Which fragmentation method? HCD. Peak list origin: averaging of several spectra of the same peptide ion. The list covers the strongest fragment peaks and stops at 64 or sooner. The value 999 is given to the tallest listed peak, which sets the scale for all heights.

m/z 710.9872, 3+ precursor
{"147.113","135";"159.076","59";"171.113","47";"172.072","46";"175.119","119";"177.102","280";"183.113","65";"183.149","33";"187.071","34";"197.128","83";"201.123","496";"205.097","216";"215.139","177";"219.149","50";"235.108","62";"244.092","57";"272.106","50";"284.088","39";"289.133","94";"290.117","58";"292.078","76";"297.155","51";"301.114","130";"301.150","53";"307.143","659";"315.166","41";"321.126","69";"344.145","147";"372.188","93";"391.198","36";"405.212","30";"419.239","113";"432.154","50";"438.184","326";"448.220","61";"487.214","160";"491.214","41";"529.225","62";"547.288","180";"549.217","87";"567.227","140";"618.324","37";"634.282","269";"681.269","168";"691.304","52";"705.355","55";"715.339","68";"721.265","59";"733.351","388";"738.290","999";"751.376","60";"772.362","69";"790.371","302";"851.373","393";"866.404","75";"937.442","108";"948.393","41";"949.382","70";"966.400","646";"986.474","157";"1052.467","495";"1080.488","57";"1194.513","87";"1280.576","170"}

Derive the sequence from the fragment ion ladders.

Precursor record: m/z 710.9872 | charge 3+ | neutral mass 2129.940 Da.

In the y series, reading runs from the C-terminus and begins at water plus a proton (19.018):
y1 147.113: +128.095 = K
y(n) 307.143: +160.030 = a gap that may be C + G (this step gives no order)
y(n) 438.184: +131.041 = M
y(n) 567.227: +129.043 = E
y(n) 681.269: +114.042 = N
y(n) 738.290: +57.021 = G
y(n) 851.373: +113.083 = L/I
y(n) 966.400: +115.027 = D
y(n) 1194.513: +228.113 = a gap that may be D + L/I, or E + V, or M + P (this step gives no order)
Interval from the last y ion to the full peptide (MH+): 936.43 = a stretch of undetermined residues

b ladder (N-terminus first), start = proton (1.007):
b(n) 187.071: +186.064 = a gap that may be W, or A + D, or E + G (this step gives no order)
b(n) 315.166: +128.095 = K
b(n) 372.188: +57.022 = G
b(n) 487.214: +115.026 = D
b(n) 634.282: +147.068 = F
b(n) 733.351: +99.069 = V
b(n) 790.371: +57.020 = G
b(n) 937.442: +147.071 = F
b(n) 1052.467: +115.025 = D
b(n) 1280.576: +228.109 = a gap that may be D + L/I, or E + V, or M + P (this step gives no order)

Given the precursor mass, the b ion at 1052.467 and the y ion at 966.400 break bonds that are 113.09 apart: L/I

Together the steps give <186.064>KGDFVGFDLDLGNEM<160.030>K, with each open stretch written as its mass. Each L may be isoleucine.

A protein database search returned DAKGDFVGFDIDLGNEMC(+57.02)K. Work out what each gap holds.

The gap of 186.064 is DA, calculated 186.064.
The gap of 160.030 is C(+57.02), calculated 160.031.
Calculated mass 2129.940 Da; observed 2129.940 Da.

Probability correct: 99%
Assignments:
y(1)	147.11
a(2)	159.08
LG internal	171.11
GN internal	172.07
GF-28 internal	177.10
b(2)	187.07
GF internal	205.10
b(5)-18^2	235.11
NE internal	244.09
y(2)-18	289.13
y(2)-17	290.12
MC(+57.02) internal	292.08
b(3)-18	297.16
GNE internal	301.11
KGD internal	301.15
y(2)	307.14
b(3)	315.17
DID internal	344.15
b(4)	372.19
GNEM internal	432.15
y(3)	438.18
KGDF internal	448.22
b(5)	487.21
FDID internal	491.21
y(4)-18	549.22
y(4)	567.23
b(6)	634.28
y(5)	681.27
a(7)	705.36
b(7)-18	715.34
y(6)-17	721.27
b(7)	733.35
y(6)	738.29
b(8)-18	772.36
b(8)	790.37
y(7)	851.37
b(9)	937.44
y(8)-18	948.39
y(8)-17	949.38
y(8)	966.40
b(10)	1052.47
y(10)	1194.51
b(12)	1280.58